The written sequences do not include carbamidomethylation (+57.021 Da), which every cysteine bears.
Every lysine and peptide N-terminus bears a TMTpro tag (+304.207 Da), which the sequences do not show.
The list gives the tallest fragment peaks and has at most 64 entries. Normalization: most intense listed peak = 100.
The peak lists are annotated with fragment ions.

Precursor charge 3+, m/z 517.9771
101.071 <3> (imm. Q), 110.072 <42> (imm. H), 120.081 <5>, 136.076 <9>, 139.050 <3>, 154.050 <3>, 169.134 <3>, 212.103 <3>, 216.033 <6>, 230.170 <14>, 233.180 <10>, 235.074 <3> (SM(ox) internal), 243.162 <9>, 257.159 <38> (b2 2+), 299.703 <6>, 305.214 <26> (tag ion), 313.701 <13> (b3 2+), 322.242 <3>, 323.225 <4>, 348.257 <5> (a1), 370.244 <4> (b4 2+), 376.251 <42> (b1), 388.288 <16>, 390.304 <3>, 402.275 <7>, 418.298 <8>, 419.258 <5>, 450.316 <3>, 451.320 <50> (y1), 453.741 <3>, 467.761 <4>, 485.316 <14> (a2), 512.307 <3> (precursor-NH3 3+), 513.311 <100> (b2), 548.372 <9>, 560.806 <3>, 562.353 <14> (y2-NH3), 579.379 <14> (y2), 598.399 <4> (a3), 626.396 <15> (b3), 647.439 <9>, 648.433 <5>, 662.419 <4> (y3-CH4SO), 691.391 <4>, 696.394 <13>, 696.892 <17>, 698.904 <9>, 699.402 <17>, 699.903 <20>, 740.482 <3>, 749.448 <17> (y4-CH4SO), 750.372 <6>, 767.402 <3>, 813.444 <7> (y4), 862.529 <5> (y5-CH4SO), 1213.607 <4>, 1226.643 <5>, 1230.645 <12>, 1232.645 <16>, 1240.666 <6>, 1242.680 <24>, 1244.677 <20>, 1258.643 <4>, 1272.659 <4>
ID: AHILSM(ox)QK
P(correct): 98%
Elemental formula: C56[13C]14H120N14[15N]4O18S | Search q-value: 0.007 | Taxon: Homo sapiens | Order not fixed by the main ion series: S5-M6

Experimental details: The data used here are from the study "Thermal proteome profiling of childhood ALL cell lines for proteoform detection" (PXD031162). Sample species: Homo sapiens. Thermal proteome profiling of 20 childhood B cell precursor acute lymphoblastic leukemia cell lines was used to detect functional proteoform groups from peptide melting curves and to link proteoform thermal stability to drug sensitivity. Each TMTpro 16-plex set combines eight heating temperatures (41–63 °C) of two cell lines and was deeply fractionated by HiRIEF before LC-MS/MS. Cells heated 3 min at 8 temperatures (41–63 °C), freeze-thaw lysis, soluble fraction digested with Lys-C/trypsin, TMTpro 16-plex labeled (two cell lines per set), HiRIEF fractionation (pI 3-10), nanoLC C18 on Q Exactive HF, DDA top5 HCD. The sample: material: cells; health: childhood B cell precursor acute lymphoblastic leukemia; extract: soluble protein after heat treatment; fraction: 56. Peptides were generated by digestion with trypsin. For these measurements the instrument was Q Exactive HF and fragmentation was done by HCD.